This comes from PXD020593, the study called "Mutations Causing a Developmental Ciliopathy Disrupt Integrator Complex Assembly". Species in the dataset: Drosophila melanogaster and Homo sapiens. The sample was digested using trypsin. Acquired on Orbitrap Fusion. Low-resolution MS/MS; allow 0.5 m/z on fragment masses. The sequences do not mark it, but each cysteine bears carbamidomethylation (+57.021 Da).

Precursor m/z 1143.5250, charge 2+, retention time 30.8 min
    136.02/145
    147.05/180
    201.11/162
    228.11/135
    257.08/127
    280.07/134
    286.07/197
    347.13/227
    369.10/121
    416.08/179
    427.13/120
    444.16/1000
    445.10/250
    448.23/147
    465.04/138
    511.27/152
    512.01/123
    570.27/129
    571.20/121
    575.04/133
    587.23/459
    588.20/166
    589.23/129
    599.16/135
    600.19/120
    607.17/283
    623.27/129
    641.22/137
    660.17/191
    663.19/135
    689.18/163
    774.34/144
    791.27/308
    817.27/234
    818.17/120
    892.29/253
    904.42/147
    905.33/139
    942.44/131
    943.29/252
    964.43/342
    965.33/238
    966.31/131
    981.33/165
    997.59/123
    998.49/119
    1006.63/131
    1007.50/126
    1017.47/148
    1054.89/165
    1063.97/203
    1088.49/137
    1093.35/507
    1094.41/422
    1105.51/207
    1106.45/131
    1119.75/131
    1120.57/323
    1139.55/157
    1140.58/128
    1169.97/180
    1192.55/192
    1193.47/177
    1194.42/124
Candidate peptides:
1. YGEDGLCGELVEFQNMPTVK, 0.99
Mods: only the fixed ones | Molecular formula: C99H152N24O34S2 | Monoisotopic mass: 2285.0344 Da | Mass error: +0.4 ppm | Order taken from the database: Y1-D4, G5-E9, N15-M16, T18-V19
Identified fragments: 147.05 [y1]; 228.11 [y2-18]; 347.13 [y3]; 444.16 [y4]; 445.10 [y4 M+1]; 465.04 [b4]; 607.17 [a6]; 689.18 [y6]; 817.27 [y7]; 818.17 [y7 M+1]; 964.43 [y8]; 965.33 [y8 M+1]; 981.33 [b9]; 1093.35 [y9]; 1192.55 [y10]